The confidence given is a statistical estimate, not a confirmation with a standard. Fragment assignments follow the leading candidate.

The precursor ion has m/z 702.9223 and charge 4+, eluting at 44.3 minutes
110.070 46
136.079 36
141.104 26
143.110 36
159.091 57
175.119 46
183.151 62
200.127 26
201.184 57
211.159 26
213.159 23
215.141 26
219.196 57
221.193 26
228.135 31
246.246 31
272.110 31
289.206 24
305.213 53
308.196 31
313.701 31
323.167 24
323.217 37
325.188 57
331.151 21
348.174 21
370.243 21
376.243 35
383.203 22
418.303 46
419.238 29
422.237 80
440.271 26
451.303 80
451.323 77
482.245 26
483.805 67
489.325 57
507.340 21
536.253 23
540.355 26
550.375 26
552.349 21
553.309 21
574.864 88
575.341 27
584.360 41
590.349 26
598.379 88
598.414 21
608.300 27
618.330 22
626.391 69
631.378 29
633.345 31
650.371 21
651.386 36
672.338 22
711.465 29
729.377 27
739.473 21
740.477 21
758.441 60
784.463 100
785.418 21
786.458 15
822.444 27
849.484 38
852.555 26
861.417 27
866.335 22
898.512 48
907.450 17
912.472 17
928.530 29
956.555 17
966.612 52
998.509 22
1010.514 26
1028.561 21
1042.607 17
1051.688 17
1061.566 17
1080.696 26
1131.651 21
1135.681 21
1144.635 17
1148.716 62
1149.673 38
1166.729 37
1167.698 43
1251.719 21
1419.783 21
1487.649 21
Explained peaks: y1 (451.323); y2 (598.379); y3 (784.463); b1 (418.303); b2 (489.325); b3 (626.391); b3++ (313.701); b4 (739.473); b4++ (370.243); b5 (852.555); b6 (966.612); b6++ (483.805); b7++ (540.355); b8 (1166.729); b15++ (956.555); b8-H2O (1148.716); b8-NH3 (1149.673); b8-H2O++ (574.864); b8-NH3++ (575.341); internal PPL (308.196); internal PLN (325.188); internal PPLN (422.237); imm(H) (110.070); imm(W) (159.091); intact tag (305.213)
Proposed peptides:
  (itraq8)-IAHILNLSPPLNLNPLWFK(itraq8)	secure, 99%
Formula: C121[13C]14H214N32[15N]2O30
Theoretical neutral mass: 2807.6676 Da
Matched intensity: 39%
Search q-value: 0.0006
From protein: Hydroxysteroid dehydrogenase-like protein 2 (HSDL2, A0ABI7WWQ2)
Taxon: Felis catus

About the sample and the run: Taxonomy: Felis catus. Sample conditions: time: 7 days post-infection. Proteolysis: trypsin. For these measurements the instrument was TripleTOF 5600.